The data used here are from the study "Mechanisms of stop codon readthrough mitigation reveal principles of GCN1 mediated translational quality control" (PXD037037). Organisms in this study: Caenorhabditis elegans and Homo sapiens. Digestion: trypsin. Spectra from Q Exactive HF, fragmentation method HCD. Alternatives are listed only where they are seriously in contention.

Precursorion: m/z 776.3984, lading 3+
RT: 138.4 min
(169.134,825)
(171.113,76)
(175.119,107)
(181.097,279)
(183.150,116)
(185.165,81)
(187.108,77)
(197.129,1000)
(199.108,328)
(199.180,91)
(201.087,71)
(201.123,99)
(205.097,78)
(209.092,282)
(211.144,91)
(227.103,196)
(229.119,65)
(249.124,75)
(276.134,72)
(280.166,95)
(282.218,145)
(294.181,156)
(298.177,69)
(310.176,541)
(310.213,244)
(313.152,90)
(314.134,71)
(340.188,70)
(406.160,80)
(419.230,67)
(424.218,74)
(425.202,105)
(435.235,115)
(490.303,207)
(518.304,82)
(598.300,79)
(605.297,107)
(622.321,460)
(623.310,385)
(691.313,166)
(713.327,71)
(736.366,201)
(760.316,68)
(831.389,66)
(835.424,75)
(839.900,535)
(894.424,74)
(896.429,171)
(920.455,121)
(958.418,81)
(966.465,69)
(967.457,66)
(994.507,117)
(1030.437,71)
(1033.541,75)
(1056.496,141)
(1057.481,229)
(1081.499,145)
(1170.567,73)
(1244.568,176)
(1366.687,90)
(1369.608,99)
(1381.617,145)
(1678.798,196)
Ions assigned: 310.176 -> y2+ +YK; 424.218 -> y3+ +N; 622.321 -> y5+ +PT; 835.424 -> y8+ +GGV; 966.465 -> y9+ +M; 1081.499 -> y10+ +N(deam); 1244.568 -> y11+ +Y; 1381.617 -> y12+ +H; 691.313 -> y12++; 1678.798 -> y15+ +PTV; 839.900 -> y15++; 896.429 -> y16++ +I; 994.507 -> y18++ +PV; 227.103 -> b2+ +EP; 340.188 -> b3+ +I; 605.297 -> y5-NH3+; 831.389 -> y15-NH3++; 209.092 -> b2-H2O+; 419.230 -> b4-H2O+; 518.304 -> b5-H2O+; 199.108 -> a2+; 280.166 -> internal PTV-H2O; 298.177 -> internal PTV; 310.213 -> internal IPV; 313.152 -> internal PTN; 435.235 -> internal PTVH; 598.300 -> internal PTVHY; 713.327 -> internal PTVHYN(deam)
Sequence: EPIPVIPTVHYN(deam)MGGVPTNYK 0.75; EPIPVIPTVHYNMGGVPTN(deam)YK 0.20
Positional isomers that this scan does not fully resolve.
Precursor neutral mass: 2326.173 Da